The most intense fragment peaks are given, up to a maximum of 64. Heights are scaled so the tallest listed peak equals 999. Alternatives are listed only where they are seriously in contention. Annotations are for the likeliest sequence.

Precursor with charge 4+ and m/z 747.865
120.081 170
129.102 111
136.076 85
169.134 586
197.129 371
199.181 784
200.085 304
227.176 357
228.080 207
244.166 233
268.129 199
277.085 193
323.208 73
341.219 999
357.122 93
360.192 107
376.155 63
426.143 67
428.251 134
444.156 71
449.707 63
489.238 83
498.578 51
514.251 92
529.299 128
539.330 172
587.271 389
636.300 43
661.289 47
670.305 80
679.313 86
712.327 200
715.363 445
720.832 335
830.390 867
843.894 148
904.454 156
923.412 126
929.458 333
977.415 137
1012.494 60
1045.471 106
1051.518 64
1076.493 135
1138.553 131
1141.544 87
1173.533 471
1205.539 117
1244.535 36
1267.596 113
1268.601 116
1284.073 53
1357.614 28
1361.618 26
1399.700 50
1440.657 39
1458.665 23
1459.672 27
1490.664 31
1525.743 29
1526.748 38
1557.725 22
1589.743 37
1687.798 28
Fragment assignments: 244.166 is y2 +PK, 341.219 is y3 +P, 428.251 is y4 +S, 529.299 is y5 +T, 715.363 is y7 +GE, 830.390 is y8 +D, 929.458 is y9 +V, 1076.493 is y10 +M(ox), 1205.539 is y11 +E, 1589.743 is y15, 227.176 is b2 +IL, 1399.700 is b12, 129.102 is y1-H2O, 323.208 is y3-H2O, 1012.494 is y10-CH4SO, 1141.544 is y11-CH4SO, 1525.743 is y15-CH4SO, 199.181 is a2, 169.134 is internal PV-CO, 197.129 is internal PV, 277.085 is internal EM(ox), 360.192 is internal PVY, 376.155 is internal VEM(ox), 489.238 is internal PVYE, 514.251 is internal PSTVE, 661.289 is internal PSTVEM(ox), 120.081 is imm F, 136.076 is imm Y, 1526.748 is y15-CH4SO+i
Candidates, best first: {"ILPVYEQGSHFQPSTVEM(ox)VDGETSPPK": 0.90}
Formula: C132H202N32O45S
Matched intensity: 62%
Protein: DNA topoisomerase 3-alpha (TOP3A, Q13472)
Order not shown by the fragments: P3-Q12, P13-V16, G21-E22, P26-K27

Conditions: The sample material stems from Homo sapiens. Recorded for this sample: strain: MDA-MB-231; material: cell lysate; extract: RNA pull-down with biotinylated antisense probe, on-bead tryptic digest. Enzyme: trypsin. The measurements used Orbitrap Exploris 480 as the mass spectrometer and HCD for fragmentation.